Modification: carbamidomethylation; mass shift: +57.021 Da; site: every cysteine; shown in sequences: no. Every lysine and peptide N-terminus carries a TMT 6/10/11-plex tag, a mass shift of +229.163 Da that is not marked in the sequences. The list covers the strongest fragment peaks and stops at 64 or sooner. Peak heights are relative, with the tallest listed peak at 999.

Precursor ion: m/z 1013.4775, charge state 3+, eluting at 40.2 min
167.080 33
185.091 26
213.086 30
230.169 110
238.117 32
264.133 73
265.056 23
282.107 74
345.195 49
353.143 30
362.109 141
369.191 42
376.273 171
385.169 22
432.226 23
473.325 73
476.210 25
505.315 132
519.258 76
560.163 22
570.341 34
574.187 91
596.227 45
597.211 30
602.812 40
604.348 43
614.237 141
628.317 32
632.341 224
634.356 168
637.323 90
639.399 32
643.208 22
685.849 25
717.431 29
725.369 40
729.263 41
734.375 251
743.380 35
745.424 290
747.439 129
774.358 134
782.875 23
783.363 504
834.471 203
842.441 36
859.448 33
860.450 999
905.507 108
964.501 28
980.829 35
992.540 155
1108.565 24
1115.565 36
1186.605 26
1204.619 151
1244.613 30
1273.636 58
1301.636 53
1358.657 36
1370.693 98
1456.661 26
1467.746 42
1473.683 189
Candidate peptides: {"DSSLIDPGTENDPPS[Phospho]PDSASLEEK": "near certain, 99%"}
Mods: phosphorylation on S15; Calculated mass: 3037.4058 Da; Precursor mass error: +1.6 ppm; Intensity explained: 85%; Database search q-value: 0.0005; Observed mass: 3037.411 Da
Matched peaks:
* 185.09 = int DP-CO
* 213.09 = int DP
* 230.17 = tag ion
* 265.06 = int PS[Phospho]
* 345.20 = b1
* 362.11 = int PPS[Phospho]
* 376.27 = y1
* 385.17 = int PGTE
* 432.23 = b2
* 505.32 = y2
* 519.26 = b3
* 574.19 = int PPS[Phospho]PD
* 602.81 = y9²⁺
* 604.35 = a4
* 614.24 = int PGTEND
* 632.34 = b4
* 634.36 = y3
* 637.32 = y10-H3PO4²⁺
* 685.85 = y11-H3PO4²⁺
* 717.43 = a5
* 734.38 = y12-H3PO4²⁺
* 745.42 = b5
* 747.44 = y4
* 774.36 = y12-H2O²⁺
* 783.36 = y12²⁺
* 834.47 = y5
* 842.44 = b6-H2O
* 860.45 = b6
* 905.51 = y6
* 992.54 = y7
* 1115.57 = b9
* 1186.61 = y9-H2O
* 1204.62 = y9
* 1244.61 = b10
* 1273.64 = y10-H3PO4
* 1358.66 = b11
* 1370.69 = y11-H3PO4
* 1456.66 = b12-NH3
* 1467.75 = y12-H3PO4
* 1473.68 = b12

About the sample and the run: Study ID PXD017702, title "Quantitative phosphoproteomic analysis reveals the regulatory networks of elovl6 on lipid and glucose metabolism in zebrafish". The sample material stems from Danio rerio. Recorded for this sample: material: liver; extract: IMAC phosphopeptide enrichment; tmt mix: wild type and elovl6 knockout livers. The proteins were cleaved with trypsin. The mass spectrometer used was Q Exactive Plus, with HCD as the fragmentation method.